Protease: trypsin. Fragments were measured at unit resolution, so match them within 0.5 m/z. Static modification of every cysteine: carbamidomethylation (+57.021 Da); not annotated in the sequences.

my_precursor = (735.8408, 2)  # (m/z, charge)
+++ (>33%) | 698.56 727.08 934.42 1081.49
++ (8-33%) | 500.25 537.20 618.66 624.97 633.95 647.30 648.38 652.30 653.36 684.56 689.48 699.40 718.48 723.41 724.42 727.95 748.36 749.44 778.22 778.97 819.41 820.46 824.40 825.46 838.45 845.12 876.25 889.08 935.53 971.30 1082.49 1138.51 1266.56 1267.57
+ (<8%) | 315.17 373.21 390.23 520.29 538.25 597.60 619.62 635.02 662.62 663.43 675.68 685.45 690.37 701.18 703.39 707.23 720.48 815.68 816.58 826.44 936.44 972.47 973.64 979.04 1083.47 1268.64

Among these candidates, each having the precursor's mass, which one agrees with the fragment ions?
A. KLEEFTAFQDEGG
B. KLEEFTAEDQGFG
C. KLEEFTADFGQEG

Candidate C, KLEEFTADFGQEG. Tally of matched b and y ions: 9 for A, 10 for B and 16 for C.

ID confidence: confident
Labelled peaks: b(12)^2 698.56, precursor-H2O^2 727.08, b(9) 1081.49, b(8) 934.42, b(12)-H2O^2 689.48, b(5) 647.30, b(7) 819.41, b(11) 1266.56, b(9) 13C 1082.49, b(11) 13C 1267.57, y(8) 824.40, b(8) 13C 935.53, y(5) 537.20, y(6) 652.30, b(11)^2 633.95, b(7) 13C 820.46, y(7) 723.41, b(6) 748.36, b(5) 13C 648.38, b(4) 500.25, y(9) 971.30, y(6) 13C 653.36, b(6) 13C 749.44, b(10) 1138.51, y(8) 13C 825.46, y(4) 390.23, y(5) 13C 538.25, y(3)-H2O 315.17, y(9) 13C 972.47, y(4)-NH3 373.21, y(5)-NH3 520.29